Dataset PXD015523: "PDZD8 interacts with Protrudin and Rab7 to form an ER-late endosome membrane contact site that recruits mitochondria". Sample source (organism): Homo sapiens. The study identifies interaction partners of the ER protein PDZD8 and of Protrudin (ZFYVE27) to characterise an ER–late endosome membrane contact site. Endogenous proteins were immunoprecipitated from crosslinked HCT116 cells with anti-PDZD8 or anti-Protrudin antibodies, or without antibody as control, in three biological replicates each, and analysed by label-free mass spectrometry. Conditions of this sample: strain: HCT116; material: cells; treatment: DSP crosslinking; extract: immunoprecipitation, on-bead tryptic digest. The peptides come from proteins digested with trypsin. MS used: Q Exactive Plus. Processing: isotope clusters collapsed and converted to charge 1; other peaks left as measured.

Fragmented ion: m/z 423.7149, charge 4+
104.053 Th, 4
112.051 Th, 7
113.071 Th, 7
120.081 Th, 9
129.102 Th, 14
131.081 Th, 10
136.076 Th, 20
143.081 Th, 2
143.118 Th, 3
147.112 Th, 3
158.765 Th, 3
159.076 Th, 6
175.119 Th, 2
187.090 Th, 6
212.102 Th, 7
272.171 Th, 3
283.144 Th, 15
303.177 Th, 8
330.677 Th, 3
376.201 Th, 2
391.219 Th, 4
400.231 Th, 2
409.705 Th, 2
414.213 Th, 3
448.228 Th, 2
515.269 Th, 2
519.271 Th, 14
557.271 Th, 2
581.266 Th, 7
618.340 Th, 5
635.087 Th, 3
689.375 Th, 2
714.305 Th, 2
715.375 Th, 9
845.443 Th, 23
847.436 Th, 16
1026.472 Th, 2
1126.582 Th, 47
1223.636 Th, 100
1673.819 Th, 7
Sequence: GTYFPPGKEPKEGER
Posterior probability: 90%
PTMs: none; Theoretical neutral mass: 1690.8315 Da; Share of listed intensity explained: 53%; Protein match: Probable ATP-dependent RNA helicase DDX46 (DDX46, Q7L014); Residues: 970-984; Order taken from the database: G1-T2, Y3-F4, G7-E9, P10-E14
Peak assignments:
104.053 Th, 4 [?]
112.051 Th, 7 [?]
113.071 Th, 7 [?]
120.081 Th, 9 [Imm-F]
129.102 Th, 14 [?]
131.081 Th, 10 [a2]
136.076 Th, 20 [Imm-Y]
143.081 Th, 2 [?]
143.118 Th, 3 [?]
147.112 Th, 3 [?]
158.765 Th, 3 [?]
159.076 Th, 6 [b2]
175.119 Th, 2 [y1]
187.090 Th, 6 [?]
212.102 Th, 7 [?]
272.171 Th, 3 [?]
283.144 Th, 15 [?]
303.177 Th, 8 [?]
330.677 Th, 3 [?]
376.201 Th, 2 [y10³⁺]
391.219 Th, 4 [?]
400.231 Th, 2 [?]
409.705 Th, 2 [?]
414.213 Th, 3 [?]
448.228 Th, 2 [?]
515.269 Th, 2 [y9²⁺]
519.271 Th, 14 [?]
557.271 Th, 2 [?]
581.266 Th, 7 [?]
618.340 Th, 5 [?]
635.087 Th, 3 [?]
689.375 Th, 2 [?]
714.305 Th, 2 [?]
715.375 Th, 9 [y6]
845.443 Th, 23 [?]
847.436 Th, 16 [?]
1026.472 Th, 2 [?]
1126.582 Th, 47 [y10]
1223.636 Th, 100 [y11]
1673.819 Th, 7 [?]